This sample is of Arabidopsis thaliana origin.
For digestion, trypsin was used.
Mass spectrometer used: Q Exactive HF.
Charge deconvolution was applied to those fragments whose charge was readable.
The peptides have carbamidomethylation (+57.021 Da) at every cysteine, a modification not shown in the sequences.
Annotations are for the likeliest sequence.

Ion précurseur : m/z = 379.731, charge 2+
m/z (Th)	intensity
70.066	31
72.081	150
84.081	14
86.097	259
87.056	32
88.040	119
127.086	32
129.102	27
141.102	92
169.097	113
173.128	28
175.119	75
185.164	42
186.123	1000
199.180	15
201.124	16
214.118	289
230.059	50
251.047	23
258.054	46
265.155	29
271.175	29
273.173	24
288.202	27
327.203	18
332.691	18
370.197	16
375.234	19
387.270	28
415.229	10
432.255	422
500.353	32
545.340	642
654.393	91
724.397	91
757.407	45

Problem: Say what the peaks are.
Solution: 175.119 [y1] | 288.202 [y2] | 375.234 [y3] | 432.255 [y4] | 545.340 [y5] | 273.173 [y5^2+] | 214.118 [b2] | 327.203 [b3] | 271.175 [y2-17] | 415.229 [y4-17] | 87.056 [a1] | 186.123 [a2] | 173.128 [internal SL-28] | 201.124 [internal SL] | 72.081 [imm V] | 86.097 [imm L/I]

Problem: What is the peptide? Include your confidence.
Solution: NVIGSLR, probability 0.98